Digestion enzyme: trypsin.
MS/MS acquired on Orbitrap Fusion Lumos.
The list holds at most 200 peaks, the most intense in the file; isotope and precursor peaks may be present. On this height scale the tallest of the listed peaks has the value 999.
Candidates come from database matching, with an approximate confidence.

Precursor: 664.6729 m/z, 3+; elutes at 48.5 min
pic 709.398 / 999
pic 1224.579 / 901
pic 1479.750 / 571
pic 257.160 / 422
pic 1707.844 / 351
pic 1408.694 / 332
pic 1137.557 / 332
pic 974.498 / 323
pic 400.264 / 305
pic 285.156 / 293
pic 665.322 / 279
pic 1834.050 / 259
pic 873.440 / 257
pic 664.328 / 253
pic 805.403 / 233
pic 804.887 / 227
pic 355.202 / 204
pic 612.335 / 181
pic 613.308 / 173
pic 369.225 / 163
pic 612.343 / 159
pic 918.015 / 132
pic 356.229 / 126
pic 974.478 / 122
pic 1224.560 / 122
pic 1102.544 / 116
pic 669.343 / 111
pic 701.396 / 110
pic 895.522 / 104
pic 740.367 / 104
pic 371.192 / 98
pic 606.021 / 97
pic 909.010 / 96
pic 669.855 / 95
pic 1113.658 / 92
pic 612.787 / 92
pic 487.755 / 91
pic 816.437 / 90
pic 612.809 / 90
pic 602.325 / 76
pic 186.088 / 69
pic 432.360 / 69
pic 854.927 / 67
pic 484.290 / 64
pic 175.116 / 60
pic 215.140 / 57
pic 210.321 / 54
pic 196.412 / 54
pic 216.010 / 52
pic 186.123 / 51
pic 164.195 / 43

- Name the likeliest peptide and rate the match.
  * AGGVVEAAISYTGDVSDPKR	99%

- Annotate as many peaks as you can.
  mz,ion
175.12,y1
186.09,b3
257.16,a4
285.16,b4
371.19,int VEAA
400.26,y3
487.76,y9(2+)
602.33,y5
612.79,y11(2+)
669.34,y12(2+)
701.40,y6
740.37,y14(2+)
804.89,y15(2+)
816.44,y7
873.44,y8
974.50,y9
1137.56,y10
1224.58,y11
1408.69,y13
1479.75,y14
1707.84,y16